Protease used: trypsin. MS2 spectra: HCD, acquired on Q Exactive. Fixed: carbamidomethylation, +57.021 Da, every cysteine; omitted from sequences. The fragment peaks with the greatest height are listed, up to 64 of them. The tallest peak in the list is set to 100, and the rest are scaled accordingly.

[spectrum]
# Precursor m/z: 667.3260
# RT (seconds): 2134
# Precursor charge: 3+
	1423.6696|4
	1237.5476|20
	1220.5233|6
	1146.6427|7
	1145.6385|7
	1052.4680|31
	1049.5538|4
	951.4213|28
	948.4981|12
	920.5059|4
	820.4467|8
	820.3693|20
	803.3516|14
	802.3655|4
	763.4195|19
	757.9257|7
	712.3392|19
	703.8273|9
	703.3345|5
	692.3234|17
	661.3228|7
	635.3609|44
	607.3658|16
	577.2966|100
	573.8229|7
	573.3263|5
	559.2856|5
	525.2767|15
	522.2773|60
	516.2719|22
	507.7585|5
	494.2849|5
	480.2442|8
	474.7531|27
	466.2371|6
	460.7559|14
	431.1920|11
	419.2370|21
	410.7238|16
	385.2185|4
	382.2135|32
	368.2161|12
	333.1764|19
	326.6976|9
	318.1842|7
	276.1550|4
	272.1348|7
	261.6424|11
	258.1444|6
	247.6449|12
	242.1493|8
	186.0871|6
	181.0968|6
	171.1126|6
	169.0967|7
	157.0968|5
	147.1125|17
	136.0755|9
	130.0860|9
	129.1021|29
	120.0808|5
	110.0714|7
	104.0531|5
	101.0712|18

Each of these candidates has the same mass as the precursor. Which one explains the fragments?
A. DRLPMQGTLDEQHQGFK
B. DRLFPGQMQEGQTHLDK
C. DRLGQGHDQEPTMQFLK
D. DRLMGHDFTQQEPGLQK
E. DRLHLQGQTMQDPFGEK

Choose E, DRLHLQGQTMQDPFGEK. b and y ions matched in the spectrum: 3 for A, 3 for B, 3 for C, 3 for D and 25 for E.

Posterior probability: 0.99
Matched peaks: 101.0712 [imm Q] | 104.0531 [imm M] | 110.0714 [imm H] | 120.0808 [imm F] | 129.1021 [y1-H2O] | 130.0860 [y1-NH3] | 147.1125 [y1] | 186.0871 [int QG] | 242.1493 [int LQ] | 258.1444 [y2-H2O] | 261.6424 [b4^2] | 272.1348 [b2] | 276.1550 [y2] | 318.1842 [b5^2] | 333.1764 [y3] | 382.2135 [b6^2] | 385.2185 [b3] | 410.7238 [b7^2] | 431.1920 [int PFGE] | 466.2371 [b8-NH3^2] | 474.7531 [b8^2] | 480.2442 [y4] | 494.2849 [a4] | 516.2719 [b9-H2O^2] | 522.2773 [b4] | 525.2767 [b9^2] | 559.2856 [y5-H2O] | 577.2966 [y5] | 607.3658 [a5] | 635.3609 [b5] | 661.3228 [precursor-H2O^3] | 692.3234 [y6] | 703.3345 [b12-H2O^2] | 703.8273 [b12-NH3^2] | 712.3392 [b12^2] | 763.4195 [b6] | 802.3655 [y7-H2O] | 803.3516 [y7-NH3] | 820.4467 [b7] | 920.5059 [a8] | 948.4981 [b8] | 951.4213 [y8] | 1049.5538 [b9] | 1052.4680 [y9] | 1220.5233 [y11-NH3] | 1237.5476 [y11] | 1423.6696 [b12]